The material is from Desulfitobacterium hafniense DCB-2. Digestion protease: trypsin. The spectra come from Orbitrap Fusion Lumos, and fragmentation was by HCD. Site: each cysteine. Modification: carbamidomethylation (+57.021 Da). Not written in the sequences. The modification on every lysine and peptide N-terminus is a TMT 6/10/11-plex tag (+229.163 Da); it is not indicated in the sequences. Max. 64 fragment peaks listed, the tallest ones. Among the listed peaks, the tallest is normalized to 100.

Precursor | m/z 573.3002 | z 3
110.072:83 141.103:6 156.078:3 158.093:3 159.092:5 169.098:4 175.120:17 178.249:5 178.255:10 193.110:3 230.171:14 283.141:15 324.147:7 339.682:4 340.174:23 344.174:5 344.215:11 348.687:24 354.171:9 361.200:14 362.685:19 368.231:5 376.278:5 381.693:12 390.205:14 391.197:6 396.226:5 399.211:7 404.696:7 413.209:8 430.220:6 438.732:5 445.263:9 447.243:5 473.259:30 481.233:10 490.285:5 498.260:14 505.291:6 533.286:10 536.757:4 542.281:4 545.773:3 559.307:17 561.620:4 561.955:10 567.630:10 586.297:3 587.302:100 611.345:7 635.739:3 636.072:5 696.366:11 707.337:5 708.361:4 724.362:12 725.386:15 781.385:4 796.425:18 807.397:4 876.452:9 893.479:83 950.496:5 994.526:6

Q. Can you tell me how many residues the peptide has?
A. A total of 12 residues.

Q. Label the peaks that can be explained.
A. Imm-H = 110.072; internal PA-CO = 141.103; y1-NH3 = 158.093; Imm-W = 159.092; internal PA = 169.098; y1 = 175.120; cleaved tag = 230.171; internal PAN = 283.141; internal HW = 324.147; y2-NH3 = 344.174; b1 = 344.215; b4-NH3++ = 354.171; y2 = 361.200; b4++ = 362.685; y6-NH3++ = 390.205; internal PANI = 396.226; b5-NH3++ = 404.696; b5++ = 413.209; y7-NH3++ = 438.732; a2 = 445.263; y7++ = 447.243; b2 = 473.259; y3-NH3 = 481.233; y3 = 498.260; internal PANIH = 533.286; a3 = 559.307; b3 = 587.302; y4 = 611.345; a4 = 696.366; b4-NH3 = 707.337; y5-NH3 = 708.361; b4 = 724.362; y5 = 725.386; y6 = 796.425; b5-H2O = 807.397; y7-NH3 = 876.452; y7 = 893.479; y8 = 994.526

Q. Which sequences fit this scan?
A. NENHTPANIHWR 99%

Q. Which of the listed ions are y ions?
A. y1, y2, y3, y4, y5, y6, y7 and y8.

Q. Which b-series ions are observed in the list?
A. b1, b2, b3, b4 and b5.

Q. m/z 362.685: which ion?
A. Ion: b4++. m/z: 362.685. Corresponds to the first 4 residues (NENH), charge 2+.